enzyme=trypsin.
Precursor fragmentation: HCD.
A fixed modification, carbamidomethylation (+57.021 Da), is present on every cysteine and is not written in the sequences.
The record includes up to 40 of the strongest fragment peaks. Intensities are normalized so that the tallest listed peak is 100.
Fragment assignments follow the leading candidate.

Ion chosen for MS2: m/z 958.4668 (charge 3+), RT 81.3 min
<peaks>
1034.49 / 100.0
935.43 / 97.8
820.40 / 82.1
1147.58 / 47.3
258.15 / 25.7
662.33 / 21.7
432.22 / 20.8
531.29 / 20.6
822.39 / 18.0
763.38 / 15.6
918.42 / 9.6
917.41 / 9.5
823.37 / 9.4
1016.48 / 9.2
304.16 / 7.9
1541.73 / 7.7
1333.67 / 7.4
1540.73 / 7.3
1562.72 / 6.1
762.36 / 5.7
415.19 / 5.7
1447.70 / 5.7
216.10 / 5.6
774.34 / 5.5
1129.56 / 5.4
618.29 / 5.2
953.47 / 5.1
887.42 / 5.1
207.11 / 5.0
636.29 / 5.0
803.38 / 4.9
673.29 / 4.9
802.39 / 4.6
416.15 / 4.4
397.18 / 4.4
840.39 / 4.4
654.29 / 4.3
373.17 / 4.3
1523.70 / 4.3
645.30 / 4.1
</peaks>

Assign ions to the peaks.
1034.49 y9; 935.43 y8; 820.40 y7; 1147.58 y10; 258.15 b3; 662.33 y5; 432.22 y3; 531.29 y4; 763.38 y6; 918.42 y8-H2O isotope; 917.41 y8-H2O; 1016.48 y9-H2O; 304.16 y2; 1541.73 b15 isotope; 1333.67 y11; 1540.73 b15; 1562.72 y13; 415.19 y3-NH3; 1447.70 y12; 216.10 NT internal; 1129.56 y10-H2O; 618.29 b6-H2O; 953.47 b9; 636.29 b6; 803.38 y7-NH3; 802.39 y7-H2O; 840.39 b8; 373.17 TGVD internal; 1523.70 b15-NH3; 645.30 y5-NH3

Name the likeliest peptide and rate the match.
SVAYNTGFLTTGVDNWLVDGTMVQER, very high, 99%